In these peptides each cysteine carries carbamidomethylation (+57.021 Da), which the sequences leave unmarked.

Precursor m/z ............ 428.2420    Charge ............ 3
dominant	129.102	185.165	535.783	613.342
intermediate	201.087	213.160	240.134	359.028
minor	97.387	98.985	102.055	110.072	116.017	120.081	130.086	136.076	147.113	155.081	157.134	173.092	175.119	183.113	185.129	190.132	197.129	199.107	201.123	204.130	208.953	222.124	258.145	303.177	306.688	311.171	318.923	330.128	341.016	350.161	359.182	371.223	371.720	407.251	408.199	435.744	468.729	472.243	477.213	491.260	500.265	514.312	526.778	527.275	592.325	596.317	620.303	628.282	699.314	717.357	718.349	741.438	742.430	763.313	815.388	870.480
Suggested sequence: VIAEEKPNVQR
Match confidence: confident
Could also be: none close
PTMs: none
Molecular formula: C55H95N17O18
Error: +0.1 ppm
Bond coverage: 8 of 10
Organism: Nezara viridula
Residues whose order the peaks leave open: P7-V9
Peak assignments: 613.342 [y5], 185.165 [a2], 535.783 [y9^2], 240.134 [internal EK-H2O], 201.087 [internal AE], 213.160 [b2], 173.092 [internal AE-CO], 870.480 [y7], 741.438 [y6], 175.119 [y1], 491.260 [y8-H2O^2], 435.744 [y7^2], 371.223 [y6^2], 102.055 [immonium E], 592.325 [y10^2], 157.134 [internal IA-CO], 330.128 [internal AEE], 258.145 [internal EK], 500.265 [y8^2], 185.129 [internal IA], 303.177 [y2], 596.317 [y5-NH3], 527.275 [y9-NH3^2], 526.778 [y9-H2O^2], 311.171 [internal PNV]

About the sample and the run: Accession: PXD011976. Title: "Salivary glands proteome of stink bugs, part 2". Sample organism: Nezara viridula. Conditions of this sample: material: salivary glands; sex and stage: mature female; extract: soluble protein extract, trypsin digest. Digestion was done with trypsin. Acquired on Q Exactive Plus.